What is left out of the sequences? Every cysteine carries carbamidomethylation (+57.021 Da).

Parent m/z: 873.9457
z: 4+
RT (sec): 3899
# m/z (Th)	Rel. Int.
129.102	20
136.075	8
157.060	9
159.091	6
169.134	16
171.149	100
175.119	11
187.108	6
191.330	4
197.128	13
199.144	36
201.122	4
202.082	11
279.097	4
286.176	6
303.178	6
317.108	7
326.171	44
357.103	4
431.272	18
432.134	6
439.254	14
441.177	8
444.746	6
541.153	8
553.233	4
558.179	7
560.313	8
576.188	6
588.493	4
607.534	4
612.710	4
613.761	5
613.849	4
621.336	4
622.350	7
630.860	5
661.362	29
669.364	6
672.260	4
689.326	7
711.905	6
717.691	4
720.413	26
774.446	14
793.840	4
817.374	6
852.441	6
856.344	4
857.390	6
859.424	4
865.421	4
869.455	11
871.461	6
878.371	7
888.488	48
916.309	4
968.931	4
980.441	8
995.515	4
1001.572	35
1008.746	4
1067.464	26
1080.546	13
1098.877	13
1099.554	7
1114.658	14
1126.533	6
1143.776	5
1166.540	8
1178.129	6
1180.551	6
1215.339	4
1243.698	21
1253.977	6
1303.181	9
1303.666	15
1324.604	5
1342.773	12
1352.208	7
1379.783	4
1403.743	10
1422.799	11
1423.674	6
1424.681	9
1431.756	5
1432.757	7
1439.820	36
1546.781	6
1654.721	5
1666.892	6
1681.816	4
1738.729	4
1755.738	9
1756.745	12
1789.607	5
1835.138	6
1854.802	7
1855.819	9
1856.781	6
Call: VVSNDDGSISYESRSELDVPVEILNITEKQR with an M+1 precursor
Confidence: 0.90
Mods: none
Calculated monoisotopic mass: 3490.7427 Da
Intensity explained: 59%
Backbone bonds with an ion: 18 of 30
Protein match: Protein strawberry notch homolog 1 (SBNO1, A3KN83)
Location: 897-927
Residues the ladder does not order: G7-I9, S10-Y11, E12-V19
Fragment matches: a2+ at 171.149, y7+ at 888.488, internal PVE at 326.171, y12+ at 1439.820, b2+ at 199.144, y8+ at 1001.572, y5+ at 661.362, y12++ at 720.413, y10+ at 1243.698, y3+ at 431.272, internal VP-CO at 169.134, y9+ at 1114.658, y6+ at 774.446, internal PVEI at 439.254, internal VP at 197.128, y11+ at 1342.773, internal SN at 202.082, y12-NH3+ at 1422.799, y1+ at 175.119, y22++ at 1303.181, imm(Y) at 136.075, y4+ at 560.313, internal SND at 317.108, y10++ at 622.350, internal VS at 187.108, y2+ at 303.178, y12-NH3++ at 711.905, y7++ at 444.746, y7-NH3+ at 871.461, y20++ at 1178.129, b3+ at 286.176, b22-H2O++ at 1180.551, y27++ at 1546.781, internal SNDD at 432.134, y25++ at 1431.756, b18-NH3++ at 968.931, internal SI at 201.122

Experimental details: The biological material was derived from Homo sapiens. Recorded for this sample: clinical group: histologically normal; time: fetal; material: ovary; extract: basic reversed-phase peptide fractionation; method: basic reversed-phase fractionation, LTQ Orbitrap Elite; fraction: 12. Protease used: trypsin. The fragments were produced by HCD.